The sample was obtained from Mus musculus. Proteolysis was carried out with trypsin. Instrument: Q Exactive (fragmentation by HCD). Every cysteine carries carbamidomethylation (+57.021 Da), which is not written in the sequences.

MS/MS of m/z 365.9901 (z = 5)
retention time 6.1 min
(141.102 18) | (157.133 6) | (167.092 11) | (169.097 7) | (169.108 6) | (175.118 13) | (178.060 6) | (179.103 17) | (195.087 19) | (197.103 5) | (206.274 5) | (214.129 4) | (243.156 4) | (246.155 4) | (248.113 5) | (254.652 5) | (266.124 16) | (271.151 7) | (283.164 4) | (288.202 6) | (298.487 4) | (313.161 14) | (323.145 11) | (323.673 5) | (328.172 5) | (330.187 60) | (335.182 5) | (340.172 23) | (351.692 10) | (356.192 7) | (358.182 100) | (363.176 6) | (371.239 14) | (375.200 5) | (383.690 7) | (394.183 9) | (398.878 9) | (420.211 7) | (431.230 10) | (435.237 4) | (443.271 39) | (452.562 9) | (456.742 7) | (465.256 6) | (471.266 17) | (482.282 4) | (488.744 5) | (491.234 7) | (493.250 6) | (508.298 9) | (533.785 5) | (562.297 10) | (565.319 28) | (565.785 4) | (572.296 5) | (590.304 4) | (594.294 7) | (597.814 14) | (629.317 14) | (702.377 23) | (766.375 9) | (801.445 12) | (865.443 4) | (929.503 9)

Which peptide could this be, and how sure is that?
RGGSLPAGHQVHGHM(ox)LR
Confidence: high, 90%
Not ruled out: none

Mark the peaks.
y1 +R 175.118
y2 +L 288.202
y3 +M(ox) 435.237
y4 +H 572.296
y5 +G 629.317
y6 +H 766.375
y6 2+ 383.690
y7 +V 865.443
y9 2+ +HQ 565.785
y10 2+ +G 594.294
y11 3+ +A 420.211
y12 3+ +P 452.562
b2 +RG 214.129
b3 +G 271.151
b4 +S 358.182
b5 +L 471.266
y3-CH4SO 371.239
y4-CH4SO 508.298
y5-CH4SO 565.319
y6-CH4SO 702.377
y6-CH4SO 2+ 351.692
y7-CH4SO 801.445
y8-CH4SO 929.503
y8-NH3 2+ 488.744
y9-CH4SO 2+ 533.785
y10-CH4SO 2+ 562.297
b2-NH3 197.103
b4-H2O 340.172
b12-H2O 2+ 590.304
a3 243.156
a4 330.187
a5 443.271
AGH internal 266.124
GHQ internal 323.145
PAGH internal 363.176
AGHQ internal 394.183
PAGHQ internal 491.234

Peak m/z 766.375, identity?
Assignment for m/z 766.375: y6, i.e. the last 6 residues (HGHMLR), charge 1+.